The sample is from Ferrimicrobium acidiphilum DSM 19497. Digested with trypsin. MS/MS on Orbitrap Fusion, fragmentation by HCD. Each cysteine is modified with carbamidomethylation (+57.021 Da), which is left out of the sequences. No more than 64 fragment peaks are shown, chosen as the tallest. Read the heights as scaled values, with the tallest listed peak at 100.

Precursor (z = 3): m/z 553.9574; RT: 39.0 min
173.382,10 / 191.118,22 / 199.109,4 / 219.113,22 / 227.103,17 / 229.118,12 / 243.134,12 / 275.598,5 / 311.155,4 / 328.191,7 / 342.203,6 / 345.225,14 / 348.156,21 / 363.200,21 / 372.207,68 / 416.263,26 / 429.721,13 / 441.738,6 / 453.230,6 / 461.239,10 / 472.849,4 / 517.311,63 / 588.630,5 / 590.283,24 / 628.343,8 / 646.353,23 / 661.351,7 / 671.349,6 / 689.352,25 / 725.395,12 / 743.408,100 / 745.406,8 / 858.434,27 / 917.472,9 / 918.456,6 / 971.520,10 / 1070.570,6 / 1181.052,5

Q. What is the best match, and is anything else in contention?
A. AFELEVLDPETAAVR (99%)

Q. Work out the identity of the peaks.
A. 743.408: y7, 372.207: y7(2+), 517.311: y5, 858.434: y8, 416.263: y4, 689.352: b6, 590.283: b5, 646.353: y6, 191.118: a2, 219.113: b2, 348.156: b3, 363.200: y7-H2O(2+), 227.103: internal-PE, 345.225: y3, 429.721: y8(2+), 725.395: y7-H2O, 243.134: internal-EL, 229.118: internal-EV, 971.520: y9, 461.239: b4, 917.472: b8, 628.343: y6-H2O, 342.203: internal-LEV, 199.109: internal-PE-CO

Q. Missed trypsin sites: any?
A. Count: 0.

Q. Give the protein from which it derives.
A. Ribosome hibernation promoting factor (hpf, A0A0D8FUW9), residues 127 to 141.

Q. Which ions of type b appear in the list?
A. b2, b3, b4, b5, b6 and b8.